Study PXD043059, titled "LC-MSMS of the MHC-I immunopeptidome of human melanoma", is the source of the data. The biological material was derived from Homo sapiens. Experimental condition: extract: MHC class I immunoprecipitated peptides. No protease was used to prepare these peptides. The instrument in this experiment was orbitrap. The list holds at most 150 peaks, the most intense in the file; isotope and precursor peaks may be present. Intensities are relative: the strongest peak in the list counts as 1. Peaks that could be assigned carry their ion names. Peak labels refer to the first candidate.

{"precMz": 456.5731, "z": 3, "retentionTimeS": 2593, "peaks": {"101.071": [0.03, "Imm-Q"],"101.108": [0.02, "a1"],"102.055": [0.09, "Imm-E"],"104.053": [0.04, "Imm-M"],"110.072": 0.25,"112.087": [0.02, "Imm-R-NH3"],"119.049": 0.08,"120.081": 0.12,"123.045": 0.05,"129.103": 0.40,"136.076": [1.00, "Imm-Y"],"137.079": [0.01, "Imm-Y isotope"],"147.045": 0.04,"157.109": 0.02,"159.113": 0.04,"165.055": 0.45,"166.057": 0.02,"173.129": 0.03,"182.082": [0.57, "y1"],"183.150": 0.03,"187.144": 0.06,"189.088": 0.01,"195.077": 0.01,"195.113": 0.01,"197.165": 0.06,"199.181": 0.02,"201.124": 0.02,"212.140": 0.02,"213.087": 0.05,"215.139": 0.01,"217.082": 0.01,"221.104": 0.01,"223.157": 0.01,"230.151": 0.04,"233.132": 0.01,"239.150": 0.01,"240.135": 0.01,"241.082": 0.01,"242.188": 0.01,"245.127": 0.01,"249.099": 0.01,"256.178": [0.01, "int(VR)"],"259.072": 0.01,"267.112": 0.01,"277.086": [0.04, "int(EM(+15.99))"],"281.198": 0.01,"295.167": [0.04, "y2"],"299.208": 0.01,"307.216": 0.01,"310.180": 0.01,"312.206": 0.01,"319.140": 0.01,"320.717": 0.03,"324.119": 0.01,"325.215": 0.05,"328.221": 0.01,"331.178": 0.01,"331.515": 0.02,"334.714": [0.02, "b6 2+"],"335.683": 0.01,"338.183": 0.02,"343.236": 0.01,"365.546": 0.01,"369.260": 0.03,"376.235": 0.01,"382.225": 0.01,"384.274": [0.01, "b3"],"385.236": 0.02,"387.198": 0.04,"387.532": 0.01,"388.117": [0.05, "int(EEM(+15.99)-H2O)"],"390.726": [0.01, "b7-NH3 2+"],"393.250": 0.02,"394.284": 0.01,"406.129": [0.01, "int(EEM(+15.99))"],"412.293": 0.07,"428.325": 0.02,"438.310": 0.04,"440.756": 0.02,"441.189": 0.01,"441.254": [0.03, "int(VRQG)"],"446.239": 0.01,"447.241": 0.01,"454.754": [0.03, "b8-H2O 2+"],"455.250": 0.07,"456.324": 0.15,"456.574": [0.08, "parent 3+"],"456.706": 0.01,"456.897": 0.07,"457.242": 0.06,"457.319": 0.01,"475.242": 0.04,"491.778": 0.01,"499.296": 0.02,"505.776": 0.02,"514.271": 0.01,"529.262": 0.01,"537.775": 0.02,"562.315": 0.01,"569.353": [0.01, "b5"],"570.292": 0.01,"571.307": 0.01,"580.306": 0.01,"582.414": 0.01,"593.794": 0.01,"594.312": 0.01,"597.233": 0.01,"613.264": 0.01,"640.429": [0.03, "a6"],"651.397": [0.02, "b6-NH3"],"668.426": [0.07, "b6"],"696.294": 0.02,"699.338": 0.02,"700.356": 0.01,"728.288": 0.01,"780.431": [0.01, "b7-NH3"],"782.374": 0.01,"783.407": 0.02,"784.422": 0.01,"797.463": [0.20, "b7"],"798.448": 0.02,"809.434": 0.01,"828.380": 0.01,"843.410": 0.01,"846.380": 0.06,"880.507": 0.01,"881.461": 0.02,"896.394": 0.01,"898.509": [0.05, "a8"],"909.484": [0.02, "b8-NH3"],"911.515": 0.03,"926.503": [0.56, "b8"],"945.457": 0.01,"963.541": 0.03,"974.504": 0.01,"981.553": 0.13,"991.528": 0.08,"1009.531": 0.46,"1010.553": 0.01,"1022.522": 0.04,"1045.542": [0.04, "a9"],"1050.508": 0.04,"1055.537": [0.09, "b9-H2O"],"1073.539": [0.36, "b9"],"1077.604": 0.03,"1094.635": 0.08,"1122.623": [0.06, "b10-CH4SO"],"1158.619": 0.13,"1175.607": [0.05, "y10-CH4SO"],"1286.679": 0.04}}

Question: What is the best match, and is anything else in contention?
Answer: KVRQGVEEM(+15.99)LY 0.99

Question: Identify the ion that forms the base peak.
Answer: Peak m/z 136.076 -> Imm-Y: the immonium ion of tyrosine.

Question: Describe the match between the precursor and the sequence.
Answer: The calculated m/z equals 456.5711; accordingly, the error equals +4.4 ppm.